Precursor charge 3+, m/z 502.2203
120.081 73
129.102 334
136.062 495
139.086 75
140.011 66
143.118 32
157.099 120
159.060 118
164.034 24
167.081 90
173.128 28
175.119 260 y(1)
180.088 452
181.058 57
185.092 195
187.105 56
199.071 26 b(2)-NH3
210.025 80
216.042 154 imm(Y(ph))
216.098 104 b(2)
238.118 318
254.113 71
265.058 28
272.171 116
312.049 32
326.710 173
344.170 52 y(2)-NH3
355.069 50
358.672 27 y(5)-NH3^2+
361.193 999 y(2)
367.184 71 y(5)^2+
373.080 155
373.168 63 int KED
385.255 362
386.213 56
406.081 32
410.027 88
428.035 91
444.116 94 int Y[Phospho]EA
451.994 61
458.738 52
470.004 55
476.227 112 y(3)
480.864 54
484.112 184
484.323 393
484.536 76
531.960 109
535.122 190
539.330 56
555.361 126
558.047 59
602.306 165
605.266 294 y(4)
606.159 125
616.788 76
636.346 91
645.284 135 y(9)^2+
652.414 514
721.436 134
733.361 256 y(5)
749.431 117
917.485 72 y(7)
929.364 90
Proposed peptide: SQY[Phospho]EALKEDWR [0.99]
Modifications: phosphorylation on Y3; Error: -0.3 ppm; Intensity explained: 29%; Cleavages seen: 7 of 10; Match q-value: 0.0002; Source protein: TRAF3-interacting JNK-activating modulator (TRAF3IP3, Q9Y228); Protein positions: 320-330; Organism: Homo sapiens; Precursor neutral mass: 1503.639 Da

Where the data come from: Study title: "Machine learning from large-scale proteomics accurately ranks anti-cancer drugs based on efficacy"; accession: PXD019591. The sample was taken from Homo sapiens. Experimental condition: material: cancer cell line. Enzymatic digestion was performed using trypsin. Measurements were performed with Q Exactive Plus as the instrument.